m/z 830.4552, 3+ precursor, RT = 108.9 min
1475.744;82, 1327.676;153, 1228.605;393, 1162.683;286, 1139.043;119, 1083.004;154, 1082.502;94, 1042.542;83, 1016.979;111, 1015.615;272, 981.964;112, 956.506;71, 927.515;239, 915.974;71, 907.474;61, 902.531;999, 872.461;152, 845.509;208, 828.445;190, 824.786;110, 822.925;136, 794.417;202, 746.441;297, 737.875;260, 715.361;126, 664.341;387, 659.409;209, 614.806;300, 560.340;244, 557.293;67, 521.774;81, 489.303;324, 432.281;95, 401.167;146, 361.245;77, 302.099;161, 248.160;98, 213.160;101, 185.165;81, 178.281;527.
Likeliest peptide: DGSLKDVIVDADVFIGVSVAGALTK - 99%
PTMs: none; Calculated mass: 2488.3425 Da; Bond coverage: 17 of 24; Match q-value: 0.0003; Observed mass: 2488.344 Da
Matched peaks:
- y2+, 248.160
- y3+, 361.245
- y4+, 432.281
- y5+, 489.303
- y6+, 560.340
- y7+, 659.409
- y8+, 746.441
- y9+, 845.509
- y10+, 902.531
- y11+, 1015.615
- y12+, 1162.683
- b7+, 715.361
- b8+, 828.445
- b9+, 927.515
- b10+, 1042.542
- b10++, 521.774
- b11++, 557.293
- b12+, 1228.605
- b12++, 614.806
- b13+, 1327.676
- b13++, 664.341
- b14++, 737.875
- b15++, 794.417
- b16++, 822.925
- b17++, 872.461
- b18++, 915.974
- b19-H2O++, 956.506
- precursor-NH3+++, 824.786
- int. VI-CO, 185.165
- int. VI, 213.160
- int. DAD, 302.099
- int. VDAD, 401.167

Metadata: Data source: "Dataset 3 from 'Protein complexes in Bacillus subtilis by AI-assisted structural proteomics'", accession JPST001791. Organism of origin: Bacillus subtilis subsp. subtilis str. 168. Conditions of this sample: strain: 168; material: cells, soluble proteome; treatment: in-cell crosslinking with DSSO; extract: crosslinked peptides enriched by cation exchange and size exclusion chromatography. Protease: trypsin. Run on Orbitrap Fusion Lumos.